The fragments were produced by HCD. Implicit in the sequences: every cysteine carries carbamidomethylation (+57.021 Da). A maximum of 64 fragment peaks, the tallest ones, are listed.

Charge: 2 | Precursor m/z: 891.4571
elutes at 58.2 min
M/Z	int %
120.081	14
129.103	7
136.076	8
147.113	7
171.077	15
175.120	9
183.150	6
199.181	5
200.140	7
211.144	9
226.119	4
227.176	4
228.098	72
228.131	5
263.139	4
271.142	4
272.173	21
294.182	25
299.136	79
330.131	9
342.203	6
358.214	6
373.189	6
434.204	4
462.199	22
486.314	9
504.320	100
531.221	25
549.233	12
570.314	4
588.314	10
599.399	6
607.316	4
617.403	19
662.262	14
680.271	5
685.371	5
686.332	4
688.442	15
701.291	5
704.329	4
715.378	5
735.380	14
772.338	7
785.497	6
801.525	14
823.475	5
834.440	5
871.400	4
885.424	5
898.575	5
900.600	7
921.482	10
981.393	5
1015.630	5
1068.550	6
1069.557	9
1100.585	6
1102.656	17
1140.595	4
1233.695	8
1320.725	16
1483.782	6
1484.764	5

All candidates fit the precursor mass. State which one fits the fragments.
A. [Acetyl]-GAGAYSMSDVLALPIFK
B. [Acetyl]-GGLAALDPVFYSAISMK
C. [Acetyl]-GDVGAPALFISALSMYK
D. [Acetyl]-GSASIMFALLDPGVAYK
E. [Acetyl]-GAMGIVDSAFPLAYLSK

A, that is, [Acetyl]-GAGAYSMSDVLALPIFK. How many b and y ions does each candidate match? 19 for A, 1 for B, 1 for C, 1 for D and 2 for E.

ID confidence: very likely, 90%
Peak identities: 120.081 imm F, 129.103 y1-H2O, 136.076 imm Y, 147.113 y1, 171.077 b2, 183.150 LP-CO internal, 211.144 LP internal, 228.098 b3, 271.142 a4, 294.182 y2, 299.136 b4, 358.214 PIF internal, 434.204 a5, 462.199 b5, 504.320 y4, 531.221 b6-H2O, 549.233 b6, 617.403 y5, 662.262 b7-H2O, 680.271 b7, 688.442 y6, 801.525 y7, 900.600 y8, 981.393 b10, 1015.630 y9, 1102.656 y10, 1233.695 y11, 1320.725 y12, 1483.782 y13